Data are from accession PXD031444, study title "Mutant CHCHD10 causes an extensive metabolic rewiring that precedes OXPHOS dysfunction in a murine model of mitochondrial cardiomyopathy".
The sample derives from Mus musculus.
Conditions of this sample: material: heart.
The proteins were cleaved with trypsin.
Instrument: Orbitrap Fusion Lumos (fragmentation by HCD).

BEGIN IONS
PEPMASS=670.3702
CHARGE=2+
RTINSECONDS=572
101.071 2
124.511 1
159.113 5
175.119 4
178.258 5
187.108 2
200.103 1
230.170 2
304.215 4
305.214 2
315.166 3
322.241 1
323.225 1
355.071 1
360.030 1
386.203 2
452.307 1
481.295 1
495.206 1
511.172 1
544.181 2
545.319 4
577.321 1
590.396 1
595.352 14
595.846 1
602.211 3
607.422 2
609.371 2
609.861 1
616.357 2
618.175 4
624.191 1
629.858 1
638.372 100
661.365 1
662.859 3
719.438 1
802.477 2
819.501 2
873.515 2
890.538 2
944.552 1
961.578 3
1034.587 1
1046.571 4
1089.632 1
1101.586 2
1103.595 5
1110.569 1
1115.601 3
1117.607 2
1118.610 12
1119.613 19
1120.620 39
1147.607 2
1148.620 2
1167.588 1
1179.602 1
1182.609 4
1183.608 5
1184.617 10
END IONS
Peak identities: 638.37 parent-CH4SO++, 159.11 a2, 545.32 y7-CH4SO++, 175.12 y1, 315.17 b3, 961.58 y6-CH4SO, 386.20 b4, 890.54 y5-CH4SO, 1148.62 b8-H2O 13C, 101.07 imm Q, 607.42 y2, 305.21 intact tag, 819.50 y4-CH4SO, 187.11 b2, 1147.61 b8-H2O, 577.32 y7++, 719.44 y3-NH3, 1089.63 y7-CH4SO, 590.40 y2-NH3, 661.37 parent-H2O++
Likeliest peptide: SVQAAM(ox)EK(tmtpro)R
Chance of being right: 65%
Other candidates: n/a
Neutral mass: 1338.726 Da